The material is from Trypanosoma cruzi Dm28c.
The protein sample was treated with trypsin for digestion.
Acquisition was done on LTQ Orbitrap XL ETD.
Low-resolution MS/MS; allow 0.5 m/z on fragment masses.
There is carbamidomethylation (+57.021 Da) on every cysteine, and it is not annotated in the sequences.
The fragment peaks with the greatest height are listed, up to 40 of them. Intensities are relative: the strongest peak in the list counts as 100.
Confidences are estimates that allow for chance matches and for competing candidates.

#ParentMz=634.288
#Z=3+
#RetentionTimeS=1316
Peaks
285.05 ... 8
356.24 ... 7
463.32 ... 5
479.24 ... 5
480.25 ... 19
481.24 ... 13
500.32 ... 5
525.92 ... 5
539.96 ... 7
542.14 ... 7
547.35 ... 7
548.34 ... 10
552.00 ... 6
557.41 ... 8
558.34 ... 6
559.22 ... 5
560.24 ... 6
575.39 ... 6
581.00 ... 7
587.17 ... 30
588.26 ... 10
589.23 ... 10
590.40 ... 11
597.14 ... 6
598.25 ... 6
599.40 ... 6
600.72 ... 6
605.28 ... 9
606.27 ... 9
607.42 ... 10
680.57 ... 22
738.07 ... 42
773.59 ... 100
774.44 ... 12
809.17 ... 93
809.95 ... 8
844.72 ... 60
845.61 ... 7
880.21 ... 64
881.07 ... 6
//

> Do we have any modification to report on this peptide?
No modification to report.

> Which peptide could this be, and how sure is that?
AAAAAADGAEEEDEAPREK - firm, 99%

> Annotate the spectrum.
y14^2 773.59, y15^2 809.17, y17^2 880.21, y16^2 844.72, y13^2 738.07, y17^3 or b13^2 587.17, y12^2 680.57, y10-H2O^2 607.42, b4 285.05, b7 542.14, b5 356.24, y9^2 552.00

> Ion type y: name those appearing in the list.
y9, y12, y13, y14, y15, y16 and y17.

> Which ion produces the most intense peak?
m/z 773.59 is due to y14^2, that is, the last 14 residues (ADGAEEEDEAPREK), charge 2+.

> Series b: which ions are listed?
b4, b5 and b7.